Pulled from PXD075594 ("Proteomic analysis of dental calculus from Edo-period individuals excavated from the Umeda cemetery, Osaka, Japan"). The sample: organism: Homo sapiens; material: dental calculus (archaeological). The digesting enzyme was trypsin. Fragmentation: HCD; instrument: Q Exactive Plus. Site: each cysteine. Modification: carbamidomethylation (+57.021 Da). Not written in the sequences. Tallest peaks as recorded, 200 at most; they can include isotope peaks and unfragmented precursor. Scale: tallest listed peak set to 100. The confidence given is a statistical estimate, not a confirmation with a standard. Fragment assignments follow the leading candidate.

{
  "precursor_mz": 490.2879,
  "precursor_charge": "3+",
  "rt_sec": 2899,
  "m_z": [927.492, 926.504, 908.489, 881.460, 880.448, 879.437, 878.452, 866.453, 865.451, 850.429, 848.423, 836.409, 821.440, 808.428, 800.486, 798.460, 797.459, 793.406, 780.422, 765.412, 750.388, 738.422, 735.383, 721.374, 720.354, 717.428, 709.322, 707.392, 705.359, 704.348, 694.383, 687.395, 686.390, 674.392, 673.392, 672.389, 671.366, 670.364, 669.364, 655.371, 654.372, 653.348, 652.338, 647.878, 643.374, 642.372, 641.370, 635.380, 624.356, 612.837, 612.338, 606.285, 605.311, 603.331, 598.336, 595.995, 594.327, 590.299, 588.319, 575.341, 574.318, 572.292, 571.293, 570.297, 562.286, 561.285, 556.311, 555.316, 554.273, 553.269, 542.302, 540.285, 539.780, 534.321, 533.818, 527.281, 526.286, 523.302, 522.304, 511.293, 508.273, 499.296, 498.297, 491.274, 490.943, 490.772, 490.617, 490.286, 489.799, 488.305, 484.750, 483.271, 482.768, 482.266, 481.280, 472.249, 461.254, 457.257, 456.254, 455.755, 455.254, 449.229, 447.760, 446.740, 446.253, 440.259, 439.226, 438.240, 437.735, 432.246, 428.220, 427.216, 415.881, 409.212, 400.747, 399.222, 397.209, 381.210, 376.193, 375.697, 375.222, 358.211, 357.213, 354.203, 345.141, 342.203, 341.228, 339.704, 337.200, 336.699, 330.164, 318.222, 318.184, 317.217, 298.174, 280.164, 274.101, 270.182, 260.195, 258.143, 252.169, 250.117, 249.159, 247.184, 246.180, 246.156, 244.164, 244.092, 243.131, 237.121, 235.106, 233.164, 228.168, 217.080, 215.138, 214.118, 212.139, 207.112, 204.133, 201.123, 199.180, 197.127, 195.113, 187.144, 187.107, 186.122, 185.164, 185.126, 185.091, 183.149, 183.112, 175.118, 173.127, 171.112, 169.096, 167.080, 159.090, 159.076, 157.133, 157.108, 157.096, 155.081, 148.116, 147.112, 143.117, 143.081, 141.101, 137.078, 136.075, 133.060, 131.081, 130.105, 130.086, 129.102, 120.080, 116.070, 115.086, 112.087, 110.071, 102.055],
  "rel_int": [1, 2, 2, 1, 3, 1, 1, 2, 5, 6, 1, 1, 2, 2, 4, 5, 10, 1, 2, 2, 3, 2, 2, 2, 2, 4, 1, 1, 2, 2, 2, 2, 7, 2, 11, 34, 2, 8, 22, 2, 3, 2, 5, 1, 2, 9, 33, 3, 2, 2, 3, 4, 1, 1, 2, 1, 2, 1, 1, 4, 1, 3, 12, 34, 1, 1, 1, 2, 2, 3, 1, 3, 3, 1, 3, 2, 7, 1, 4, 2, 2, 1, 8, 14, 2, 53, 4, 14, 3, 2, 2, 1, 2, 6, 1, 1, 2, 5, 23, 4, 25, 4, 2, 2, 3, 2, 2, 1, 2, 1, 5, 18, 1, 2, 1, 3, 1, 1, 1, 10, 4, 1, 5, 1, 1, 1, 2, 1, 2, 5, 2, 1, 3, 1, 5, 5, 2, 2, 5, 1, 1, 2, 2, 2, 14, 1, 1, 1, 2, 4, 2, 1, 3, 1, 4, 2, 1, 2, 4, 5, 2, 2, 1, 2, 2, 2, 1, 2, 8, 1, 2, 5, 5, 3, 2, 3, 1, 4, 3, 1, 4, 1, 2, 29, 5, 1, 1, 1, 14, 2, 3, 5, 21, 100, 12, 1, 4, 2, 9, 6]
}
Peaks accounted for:
| m/z | ion |
|---|---|
| 147.11 | y_1 |
| 246.18 | y_2 |
| 375.22 | y_3 |
| 488.31 | y_4 |
| 575.34 | y_5 |
| 672.39 | y_6 |
| 336.70 | y_6^2 |
| 800.49 | y_7 |
| 400.75 | y_7^2 |
| 341.23 | b_3 |
| 570.30 | b_5 |
| 669.36 | b_6 |
| 797.46 | b_7 |
| 447.76 | b_8^2 |
| 612.34 | b_11^2 |
| 129.10 | y_1-H2O |
| 130.09 | y_1-NH3 |
| 228.17 | y_2-H2O |
| 357.21 | y_3-H2O |
| 654.37 | y_6-H2O |
| 498.30 | y_9-H2O^2 |
| 439.23 | b_4-NH3 |
| 553.27 | b_5-NH3 |
| 652.34 | b_6-NH3 |
| 482.27 | b_9-H2O^2 |
| 603.33 | b_11-H2O^2 |
| 542.30 | a_5 |
| 641.37 | a_6 |
| 490.29 | precursor^3 |
| 280.16 | internal PSI-H2O |
| 298.17 | internal PSI |
| 330.16 | internal SIE |
| 342.20 | internal IEV |
| 427.22 | internal PSIE |
| 526.29 | internal PSIEV |
| 102.06 | imm E |
| 112.09 | imm R-NH3 |
| 130.11 | y_1-H2O M+1 |
| 148.12 | y_1 M+1 |
| 247.18 | y_2 M+1 |
| 337.20 | y_6^2 M+1 |
| 428.22 | internal PSIE M+1 |
| 482.77 | b_9-H2O^2 M+1 |
| 483.27 | b_9-H2O^2 M+2 |
| 490.62 | precursor^3 M+1 |
| 554.27 | b_5-NH3 M+1 |
| 612.84 | b_11^2 M+1 |
| 642.37 | a_6 M+1 |
| 643.37 | a_6 M+2 |
| 655.37 | y_6-H2O M+1 |
| 670.36 | b_6 M+1 |
| 671.37 | b_6 M+2 |
| 673.39 | y_6 M+1 |
| 674.39 | y_6 M+2 |
| 798.46 | b_7 M+1 |
Suggested sequence: RALDNVKPSIEVK (confidence 0.99)
Modifications: none; Molecular formula: C64H113N19O20; Monoisotopic mass: 1467.8409 Da; Intensity explained: 51%; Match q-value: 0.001; Stretches of unproven order: R1-L3, D4-N5